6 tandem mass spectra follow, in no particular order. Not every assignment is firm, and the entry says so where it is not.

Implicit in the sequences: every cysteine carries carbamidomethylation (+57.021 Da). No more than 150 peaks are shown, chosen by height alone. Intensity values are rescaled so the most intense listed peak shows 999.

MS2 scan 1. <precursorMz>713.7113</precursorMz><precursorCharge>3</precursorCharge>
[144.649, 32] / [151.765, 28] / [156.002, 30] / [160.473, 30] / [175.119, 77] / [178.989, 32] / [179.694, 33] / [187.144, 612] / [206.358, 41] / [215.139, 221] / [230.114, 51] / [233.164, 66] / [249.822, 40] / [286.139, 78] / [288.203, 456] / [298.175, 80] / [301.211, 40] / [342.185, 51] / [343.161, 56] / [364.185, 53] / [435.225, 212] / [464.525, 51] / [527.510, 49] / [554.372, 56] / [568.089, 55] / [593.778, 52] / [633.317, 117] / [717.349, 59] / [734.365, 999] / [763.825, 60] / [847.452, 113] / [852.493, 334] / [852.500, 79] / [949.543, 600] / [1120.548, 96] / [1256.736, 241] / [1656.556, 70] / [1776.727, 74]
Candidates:
- TITTLYVGGLGDTITETDLR (90%)
Explained intensity: 55%; Species: Mus musculus
What each peak is: 175.119 is y1+; 187.144 is a2+; 215.139 is b2+; 286.139 is internal LGD; 288.203 is y2+; 298.175 is b3-H2O+; 343.161 is internal GLGD; 633.317 is y5+; 717.349 is y6-NH3+; 734.365 is y6+; 847.452 is y7+; 1120.548 is y10+

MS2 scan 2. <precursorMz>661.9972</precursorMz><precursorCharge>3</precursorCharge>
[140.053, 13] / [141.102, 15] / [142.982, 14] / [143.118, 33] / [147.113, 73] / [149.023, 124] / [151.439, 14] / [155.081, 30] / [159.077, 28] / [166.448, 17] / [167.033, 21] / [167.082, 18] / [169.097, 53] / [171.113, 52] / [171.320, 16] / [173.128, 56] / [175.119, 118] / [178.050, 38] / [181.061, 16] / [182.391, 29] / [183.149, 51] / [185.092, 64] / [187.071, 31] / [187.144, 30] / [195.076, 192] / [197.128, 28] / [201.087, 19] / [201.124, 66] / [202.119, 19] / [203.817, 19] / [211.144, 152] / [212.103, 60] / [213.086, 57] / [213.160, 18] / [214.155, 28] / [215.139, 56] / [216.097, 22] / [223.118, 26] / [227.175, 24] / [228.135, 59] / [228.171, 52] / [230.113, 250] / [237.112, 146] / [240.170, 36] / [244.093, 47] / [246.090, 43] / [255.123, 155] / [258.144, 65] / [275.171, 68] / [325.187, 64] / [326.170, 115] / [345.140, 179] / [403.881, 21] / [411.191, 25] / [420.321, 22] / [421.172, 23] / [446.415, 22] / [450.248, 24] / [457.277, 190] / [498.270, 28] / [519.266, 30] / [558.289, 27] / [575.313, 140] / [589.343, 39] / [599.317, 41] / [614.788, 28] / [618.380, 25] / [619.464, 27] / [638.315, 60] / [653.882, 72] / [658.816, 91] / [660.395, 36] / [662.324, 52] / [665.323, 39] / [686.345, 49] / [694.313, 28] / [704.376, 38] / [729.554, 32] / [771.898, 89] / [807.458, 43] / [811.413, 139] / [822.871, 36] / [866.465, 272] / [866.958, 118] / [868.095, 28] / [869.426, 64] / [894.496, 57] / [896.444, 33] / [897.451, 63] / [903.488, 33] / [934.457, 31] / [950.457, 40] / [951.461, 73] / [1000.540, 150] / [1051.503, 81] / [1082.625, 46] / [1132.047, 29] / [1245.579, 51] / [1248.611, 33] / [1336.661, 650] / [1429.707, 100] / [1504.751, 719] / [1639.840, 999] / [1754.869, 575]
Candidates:
- TQDPLLAGHTGLDNFEQK (99%)
Explained intensity: 37%; Species: Mus musculus
What each peak is: 147.113 is y1+; 202.119 is a2+; 212.103 is b2-H2O+; 213.086 is b2-NH3+; 230.113 is b2+; 258.144 is y2-NH3+; 275.171 is y2+; 326.170 is internal DPL; 345.140 is b3+; 589.343 is internal PLLAGH; 614.788 is y11-NH3++; 658.816 is y12++; 665.323 is y5+; 771.898 is y14++; 811.413 is y15-H2O++; 869.426 is y16-NH3++; 950.457 is y8+; 1051.503 is y9+; 1245.579 is y11+; 1429.707 is y13+; 1639.840 is y15+; 1754.869 is y16+

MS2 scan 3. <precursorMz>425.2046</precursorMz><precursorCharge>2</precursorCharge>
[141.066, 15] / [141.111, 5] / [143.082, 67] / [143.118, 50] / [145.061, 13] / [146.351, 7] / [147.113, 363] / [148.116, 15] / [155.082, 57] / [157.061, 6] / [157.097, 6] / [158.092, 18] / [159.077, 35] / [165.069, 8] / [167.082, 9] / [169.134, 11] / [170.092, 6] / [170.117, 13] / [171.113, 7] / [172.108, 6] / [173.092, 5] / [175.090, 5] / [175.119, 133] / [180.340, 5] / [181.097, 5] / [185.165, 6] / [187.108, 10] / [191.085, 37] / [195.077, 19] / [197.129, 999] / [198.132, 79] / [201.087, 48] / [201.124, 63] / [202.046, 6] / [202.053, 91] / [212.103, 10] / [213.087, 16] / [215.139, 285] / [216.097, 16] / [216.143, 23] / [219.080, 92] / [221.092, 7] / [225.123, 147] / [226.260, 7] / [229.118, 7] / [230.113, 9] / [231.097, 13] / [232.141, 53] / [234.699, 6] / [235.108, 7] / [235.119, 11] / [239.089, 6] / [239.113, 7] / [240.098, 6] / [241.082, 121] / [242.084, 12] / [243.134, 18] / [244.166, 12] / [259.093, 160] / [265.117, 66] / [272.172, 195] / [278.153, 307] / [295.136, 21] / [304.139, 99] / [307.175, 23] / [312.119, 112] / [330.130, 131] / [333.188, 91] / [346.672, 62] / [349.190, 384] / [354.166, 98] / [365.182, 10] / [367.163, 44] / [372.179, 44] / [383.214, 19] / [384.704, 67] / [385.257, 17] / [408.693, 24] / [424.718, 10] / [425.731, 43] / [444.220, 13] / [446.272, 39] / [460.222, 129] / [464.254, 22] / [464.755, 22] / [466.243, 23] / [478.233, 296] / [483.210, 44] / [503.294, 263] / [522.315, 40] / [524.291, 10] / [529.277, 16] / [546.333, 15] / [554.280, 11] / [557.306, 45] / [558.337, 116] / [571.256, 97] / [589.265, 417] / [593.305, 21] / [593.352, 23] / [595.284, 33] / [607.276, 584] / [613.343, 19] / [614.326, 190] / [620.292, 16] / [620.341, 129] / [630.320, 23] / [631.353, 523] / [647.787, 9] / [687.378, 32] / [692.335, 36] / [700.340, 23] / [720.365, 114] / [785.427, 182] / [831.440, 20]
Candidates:
- EIEEAMK (99%)
Explained intensity: 46%; Species: Mus musculus
What each peak is: 147.113 is y1+; 148.116 is y1+ isotope; 173.092 is internal EA-CO; 201.087 is internal EA; 215.139 is a2+; 216.143 is a2+ isotope; 225.123 is b2-H2O+; 231.097 is internal EE-CO; 241.082 is internal EE-H2O; 242.084 is internal EE-H2O isotope; 243.134 is b2+; 259.093 is internal EE; 278.153 is y2+; 295.136 is y5-H2O++; 304.139 is y5++; 312.119 is internal EEA-H2O; 330.130 is internal EEA; 349.190 is y3+; 354.166 is b3-H2O+; 372.179 is b3+; 460.222 is y4-H2O+; 478.233 is y4+; 483.210 is b4-H2O+; 589.265 is y5-H2O+; 607.276 is y5+; 720.365 is y6+

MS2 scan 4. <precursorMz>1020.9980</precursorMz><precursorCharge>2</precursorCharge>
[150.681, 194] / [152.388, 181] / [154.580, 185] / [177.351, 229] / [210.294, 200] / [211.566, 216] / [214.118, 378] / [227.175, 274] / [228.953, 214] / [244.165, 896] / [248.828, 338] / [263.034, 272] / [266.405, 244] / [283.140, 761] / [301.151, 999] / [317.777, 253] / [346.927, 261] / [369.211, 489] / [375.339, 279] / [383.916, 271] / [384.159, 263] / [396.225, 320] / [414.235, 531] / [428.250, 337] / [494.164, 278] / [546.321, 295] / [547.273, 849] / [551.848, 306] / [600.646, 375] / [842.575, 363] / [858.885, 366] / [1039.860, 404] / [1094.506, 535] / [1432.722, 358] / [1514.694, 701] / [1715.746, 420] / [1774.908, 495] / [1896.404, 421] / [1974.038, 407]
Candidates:
- VNSLLNGTFSAEM(+15.99)LSSEPK isolated at M+1 (85%)
Explained intensity: 37%
What each peak is: 214.118 is b2+; 244.165 is y2+; 283.140 is b3-H2O+; 301.151 is b3+; 396.225 is b4-H2O+; 414.235 is b4+; 428.250 is internal NSLL; 547.273 is y5+; 1094.506 is y10+

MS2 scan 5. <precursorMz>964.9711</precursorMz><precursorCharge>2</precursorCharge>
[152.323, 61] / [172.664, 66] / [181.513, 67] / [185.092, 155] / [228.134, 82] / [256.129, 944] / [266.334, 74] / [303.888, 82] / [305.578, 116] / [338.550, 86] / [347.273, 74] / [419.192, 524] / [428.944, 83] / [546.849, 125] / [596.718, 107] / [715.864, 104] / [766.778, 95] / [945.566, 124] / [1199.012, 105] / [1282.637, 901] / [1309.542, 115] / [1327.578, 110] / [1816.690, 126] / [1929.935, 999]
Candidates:
- (+42.01)-AAAYLDPNLNHTPSSSTK (60%)
What each peak is: 185.092 is b2+; 228.134 is a3+; 256.129 is b3+; 419.192 is b4+; 1282.637 is y12+

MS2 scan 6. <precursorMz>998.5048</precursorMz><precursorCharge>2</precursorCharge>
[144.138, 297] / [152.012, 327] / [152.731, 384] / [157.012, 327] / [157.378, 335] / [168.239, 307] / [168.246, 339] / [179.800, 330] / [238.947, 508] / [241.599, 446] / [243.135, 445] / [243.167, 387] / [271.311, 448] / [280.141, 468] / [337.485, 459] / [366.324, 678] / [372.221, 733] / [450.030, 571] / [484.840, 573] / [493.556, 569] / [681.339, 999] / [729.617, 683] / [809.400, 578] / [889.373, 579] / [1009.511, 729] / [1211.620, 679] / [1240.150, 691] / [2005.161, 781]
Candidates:
- ELAEATGLTTTQVSNWFK (60%)
What each peak is: 243.135 is b2+; 681.339 is y5+; 1009.511 is y8+; 1211.620 is y10+

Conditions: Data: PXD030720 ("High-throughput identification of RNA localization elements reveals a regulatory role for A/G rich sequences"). Organism: Mus musculus. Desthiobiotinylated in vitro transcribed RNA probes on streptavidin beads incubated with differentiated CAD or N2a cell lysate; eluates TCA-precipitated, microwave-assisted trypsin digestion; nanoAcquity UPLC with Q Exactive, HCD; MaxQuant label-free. Protease for the digest: trypsin. Tandem mass spectra were obtained on Q Exactive HF. The software merged each recognised isotope cluster into one peak at charge 1.